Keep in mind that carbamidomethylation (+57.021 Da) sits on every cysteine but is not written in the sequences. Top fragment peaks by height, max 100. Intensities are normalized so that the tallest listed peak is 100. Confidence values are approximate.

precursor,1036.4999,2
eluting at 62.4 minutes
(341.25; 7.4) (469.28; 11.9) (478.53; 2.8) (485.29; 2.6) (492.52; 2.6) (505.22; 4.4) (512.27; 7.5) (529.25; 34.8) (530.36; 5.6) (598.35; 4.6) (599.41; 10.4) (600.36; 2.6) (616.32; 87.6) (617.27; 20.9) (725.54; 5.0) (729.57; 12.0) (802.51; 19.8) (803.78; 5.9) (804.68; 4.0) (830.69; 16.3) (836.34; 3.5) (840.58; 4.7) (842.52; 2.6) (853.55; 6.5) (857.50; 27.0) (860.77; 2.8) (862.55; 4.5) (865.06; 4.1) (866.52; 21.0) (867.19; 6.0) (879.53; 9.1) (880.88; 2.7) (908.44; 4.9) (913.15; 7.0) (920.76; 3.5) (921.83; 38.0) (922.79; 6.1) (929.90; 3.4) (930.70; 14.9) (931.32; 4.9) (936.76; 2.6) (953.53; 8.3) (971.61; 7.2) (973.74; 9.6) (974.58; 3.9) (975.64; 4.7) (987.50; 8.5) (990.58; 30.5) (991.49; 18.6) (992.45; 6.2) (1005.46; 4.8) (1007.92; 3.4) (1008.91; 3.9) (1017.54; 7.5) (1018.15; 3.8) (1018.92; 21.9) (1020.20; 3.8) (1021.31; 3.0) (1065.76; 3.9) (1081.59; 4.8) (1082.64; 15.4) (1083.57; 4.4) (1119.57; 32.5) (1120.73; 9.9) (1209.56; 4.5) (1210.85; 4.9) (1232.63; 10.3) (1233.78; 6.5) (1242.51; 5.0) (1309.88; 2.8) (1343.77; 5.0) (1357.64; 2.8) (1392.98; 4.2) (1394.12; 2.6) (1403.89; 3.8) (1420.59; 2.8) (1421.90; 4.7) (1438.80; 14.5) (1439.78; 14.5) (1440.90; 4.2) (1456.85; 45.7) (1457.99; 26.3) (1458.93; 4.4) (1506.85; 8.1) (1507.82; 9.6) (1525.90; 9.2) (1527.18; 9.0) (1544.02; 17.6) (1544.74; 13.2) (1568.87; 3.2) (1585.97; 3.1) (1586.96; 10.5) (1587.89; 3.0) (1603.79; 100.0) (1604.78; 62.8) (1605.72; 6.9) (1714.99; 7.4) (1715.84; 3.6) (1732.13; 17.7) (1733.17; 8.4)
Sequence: VIQQPNCLECTISPNGNK, probability 99%
PTMs: only the fixed ones
Theoretical neutral mass: 2070.9827 Da
Error: +1.2 ppm
Intensity explained: 71%
Backbone bonds with an ion: 11 of 17
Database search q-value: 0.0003
Protein match: Spore coat protein E (HNR31_003393, A0A7V9Z9J1)
Species: Thermaerobacillus caldiproteolyticus
Precursor neutral mass: 2070.985 Da
Stretches of unproven order: V1-I2, N6-C7, P14-K18
Ion assignments:
* 341.25 = b3
* 469.28 = b4
* 512.27 = y5-NH3
* 529.25 = y5
* 530.36 = y5+i
* 598.35 = y6-H2O
* 599.41 = y6-NH3
* 600.36 = y6-NH3+i
* 616.32 = y6
* 617.27 = y6+i
* 729.57 = y7
* 802.51 = y14^2
* 830.69 = y8
* 840.58 = b7
* 857.50 = y15-H2O^2
* 866.52 = y15^2
* 921.83 = y16-H2O^2
* 930.70 = y16^2
* 953.53 = b8
* 990.58 = y9
* 991.49 = y9+i
* 1082.64 = b9
* 1083.57 = b9+i
* 1119.57 = y10
* 1120.73 = y10+i
* 1232.63 = y11
* 1233.78 = y11+i
* 1343.77 = b11
* 1438.80 = b12-H2O
* 1456.85 = b12
* 1457.99 = b12+i
* 1506.85 = y13
* 1525.90 = b13-H2O
* 1544.02 = b13
* 1603.79 = y14
* 1604.78 = y14+i
* 1732.13 = y15
* 1733.17 = y15+i

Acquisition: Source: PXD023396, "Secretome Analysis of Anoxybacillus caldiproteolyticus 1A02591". Species: Thermaerobacillus caldiproteolyticus. Sample details: strain: 1A02591; material: culture supernatant (secretome); medium: casein medium (0.3% casein, 0.2% yeast extract, artificial seawater, pH 7.5); time: 12 h growth at 55°C; extract: TCA/acetone precipitated proteins, trypsin digest; genome: JAEILW000000000. Digestion enzyme: trypsin. Fragmentation: CID; instrument: LTQ Orbitrap Elite. Fragment m/z values are accurate only to about 0.5.